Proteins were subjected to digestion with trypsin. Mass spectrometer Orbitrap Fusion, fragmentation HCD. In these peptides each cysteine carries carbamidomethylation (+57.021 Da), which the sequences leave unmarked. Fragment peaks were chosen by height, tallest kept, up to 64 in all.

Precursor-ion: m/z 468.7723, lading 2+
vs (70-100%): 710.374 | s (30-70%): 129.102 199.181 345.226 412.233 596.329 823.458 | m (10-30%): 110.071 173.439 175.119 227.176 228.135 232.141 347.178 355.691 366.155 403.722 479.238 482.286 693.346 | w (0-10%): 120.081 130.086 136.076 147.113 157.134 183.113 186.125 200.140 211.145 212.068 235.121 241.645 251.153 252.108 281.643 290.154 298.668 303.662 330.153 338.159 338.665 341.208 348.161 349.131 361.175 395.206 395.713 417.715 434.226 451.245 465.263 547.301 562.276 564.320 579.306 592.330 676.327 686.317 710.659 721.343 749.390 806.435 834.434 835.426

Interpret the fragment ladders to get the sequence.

The 2+ precursor at m/z 468.7723 corresponds to a neutral mass of 935.530 Da.

We read the y series from the C-terminus, starting from water plus a proton (19.018):
y1 175.119: +156.101 = R
y2 232.141: +57.022 = G
y3 345.226: +113.085 = L/I
y4 482.286: +137.060 = H
y5 596.329: +114.043 = N
y6 710.374: +114.045 = N
y7 823.458: +113.084 = L/I
Taking the last y ion from MH+ leaves 113.08 = L/I

We read the b series from the N-terminus, starting from a proton (1.007):
b2 227.176: +226.169 = tentatively L/I + L/I
b ion 592.330: +365.154 = a gap, left open
Whole peptide (MH+, less water) minus the last b ion: 326.20 = a gap, left open

The matched peptide is ILNNHIGR, calculated mass 935.530 Da. The mass differences alone cannot distinguish L from I.

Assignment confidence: secure
Fragment annotation: {"imm H": 110.071, "y1": 175.119, "a2": 199.181, "internal LN-CO": 200.140, "b2": 227.176, "internal LN": 228.135, "y2": 232.141, "y4 2+": 241.645, "internal HI": 251.153, "internal NH": 252.108, "y5-NH3 2+": 290.154, "y5 2+": 298.668, "y3": 345.226, "y6-NH3 2+": 347.178, "y6 2+": 355.691, "internal NNH": 366.155, "y7-NH3 2+": 403.722, "y7 2+": 412.233, "y4-NH3": 465.263, "internal LNNH": 479.238, "y4": 482.286, "y5-NH3": 579.306, "b5": 592.330, "y5": 596.329, "y6-NH3": 693.346, "y6": 710.374, "y7-NH3": 806.435, "y7": 823.458}